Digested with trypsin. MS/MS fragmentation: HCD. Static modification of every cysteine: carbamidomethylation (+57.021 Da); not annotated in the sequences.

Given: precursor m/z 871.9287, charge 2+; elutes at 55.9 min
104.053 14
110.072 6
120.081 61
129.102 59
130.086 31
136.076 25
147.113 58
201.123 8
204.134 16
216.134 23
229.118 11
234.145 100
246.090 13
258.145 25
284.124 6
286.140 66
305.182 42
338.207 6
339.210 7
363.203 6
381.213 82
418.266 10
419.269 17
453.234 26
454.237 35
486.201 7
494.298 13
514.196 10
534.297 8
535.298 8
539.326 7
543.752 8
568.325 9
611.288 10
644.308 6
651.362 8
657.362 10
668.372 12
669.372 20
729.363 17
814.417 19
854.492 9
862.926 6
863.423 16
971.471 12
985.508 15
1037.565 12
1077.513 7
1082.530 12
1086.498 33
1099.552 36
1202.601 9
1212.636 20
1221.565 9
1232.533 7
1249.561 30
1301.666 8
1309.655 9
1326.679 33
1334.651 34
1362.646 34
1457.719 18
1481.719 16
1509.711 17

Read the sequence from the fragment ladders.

The neutral mass calculated from the precursor m/z 871.9287 and charge 2+ is 1741.843 Da.

y ladder, read from the C-terminal end, beginning with water plus a proton (19.018):
y1 147.113: +128.095 = K
y2 234.145: +87.032 = S
y3 381.213: +147.068 = F
y4 494.298: +113.085 = L/I
y5 657.362: +163.064 = Y
y? 985.508: +328.146 = an unread stretch
y? 1099.552: +114.044 = N
y? 1212.636: +113.084 = L/I
y? 1326.679: +114.043 = N
y? 1457.719: +131.040 = M
What is left from the last y ion to MH+: 285.13 = possibly E + R, or V + W (order not shown)

b-ion ladder, read starting at the N-terminus, from a single proton (1.007):
b? 286.140: +285.133 = possibly E + R, or V + W (order not shown)
b? 644.308: +358.168 = an unread stretch
b? 971.471: +327.163 = an unread stretch
b? 1086.498: +115.027 = D
b? 1249.561: +163.063 = Y
b? 1362.646: +113.085 = L/I
b? 1509.711: +147.065 = F
What is left from the last b ion to MH+ less water: 215.13 = possibly K + S (order not shown)

Given the precursor mass, the b ion at 971.471 and the y ion at 985.508 break bonds that are 213.12 apart: possibly G + R, or N + V (order not shown)

Sequence with mass gaps: (285.133 Da)MNLN(213.12 Da)DYLFSK. Leu and Ile weigh the same, so both are written L.

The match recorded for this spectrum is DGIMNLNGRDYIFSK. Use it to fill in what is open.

285.133: DGI, 285.132 by calculation
213.12: GR, 213.123 by calculation
Total: 1741.846 Da calculated, 1741.843 Da from the precursor.

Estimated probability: 0.99
Peak annotations: [(147.11, "y1"), (234.15, "y2"), (381.21, "y3"), (494.30, "y4"), (657.36, "y5"), (985.51, "y8"), (1099.55, "y9"), (1212.64, "y10"), (1326.68, "y11"), (1457.72, "y12"), (729.36, "y12^2"), (814.42, "y14^2"), (286.14, "b3"), (644.31, "b6"), (971.47, "b9"), (1086.50, "b10"), (543.75, "b10^2"), (1249.56, "b11"), (1362.65, "b12"), (1509.71, "b13"), (129.10, "y1-H2O"), (130.09, "y1-NH3"), (216.13, "y2-H2O"), (363.20, "y3-H2O"), (1082.53, "y9-NH3"), (1309.66, "y11-NH3"), (514.20, "b5-NH3"), (1232.53, "b11-NH3"), (258.15, "a3"), (1221.57, "a11"), (1334.65, "a12"), (1481.72, "a13"), (862.93, "p-H2O^2"), (863.42, "p-NH3^2"), (246.09, "internal MN"), (104.05, "Imm-M"), (120.08, "Imm-F"), (136.08, "Imm-Y")]